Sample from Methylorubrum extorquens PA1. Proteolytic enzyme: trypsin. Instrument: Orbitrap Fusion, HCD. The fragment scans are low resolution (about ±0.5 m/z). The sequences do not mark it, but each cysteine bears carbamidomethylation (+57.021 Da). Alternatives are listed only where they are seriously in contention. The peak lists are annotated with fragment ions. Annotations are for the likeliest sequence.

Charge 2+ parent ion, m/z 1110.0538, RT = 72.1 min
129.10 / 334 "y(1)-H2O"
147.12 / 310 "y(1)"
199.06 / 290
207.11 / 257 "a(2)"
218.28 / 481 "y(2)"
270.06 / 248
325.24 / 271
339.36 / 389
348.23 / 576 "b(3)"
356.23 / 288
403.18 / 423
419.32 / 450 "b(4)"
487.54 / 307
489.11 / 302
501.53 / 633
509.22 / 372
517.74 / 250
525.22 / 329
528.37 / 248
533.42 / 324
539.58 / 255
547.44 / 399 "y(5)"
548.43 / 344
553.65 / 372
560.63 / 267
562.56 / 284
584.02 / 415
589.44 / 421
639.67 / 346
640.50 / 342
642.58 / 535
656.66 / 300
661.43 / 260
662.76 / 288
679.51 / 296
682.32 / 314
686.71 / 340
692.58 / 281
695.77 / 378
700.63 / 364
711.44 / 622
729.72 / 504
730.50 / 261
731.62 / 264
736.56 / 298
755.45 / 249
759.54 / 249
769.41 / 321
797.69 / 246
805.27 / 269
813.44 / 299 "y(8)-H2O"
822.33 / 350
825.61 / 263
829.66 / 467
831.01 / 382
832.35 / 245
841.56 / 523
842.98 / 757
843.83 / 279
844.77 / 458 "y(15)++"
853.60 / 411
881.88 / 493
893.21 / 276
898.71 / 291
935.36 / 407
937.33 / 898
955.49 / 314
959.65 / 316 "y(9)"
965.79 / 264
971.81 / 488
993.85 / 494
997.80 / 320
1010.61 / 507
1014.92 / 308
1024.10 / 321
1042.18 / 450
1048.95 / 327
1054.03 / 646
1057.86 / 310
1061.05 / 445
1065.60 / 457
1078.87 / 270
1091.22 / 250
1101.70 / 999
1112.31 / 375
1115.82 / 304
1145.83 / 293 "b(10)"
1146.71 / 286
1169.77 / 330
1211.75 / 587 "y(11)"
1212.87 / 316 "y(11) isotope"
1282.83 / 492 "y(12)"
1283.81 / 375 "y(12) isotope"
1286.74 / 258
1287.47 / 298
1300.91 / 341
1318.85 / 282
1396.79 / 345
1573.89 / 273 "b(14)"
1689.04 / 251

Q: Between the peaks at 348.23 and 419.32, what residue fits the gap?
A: Difference 71.09, in line with alanine (A) (residue mass 71.04).

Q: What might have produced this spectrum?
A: YALALYELAHDQGQVDDVAK, very high, 99%

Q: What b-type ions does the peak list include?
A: b3, b4, b10 and b14.

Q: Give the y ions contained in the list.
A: y1, y2, y5, y9, y11, y12 and y15.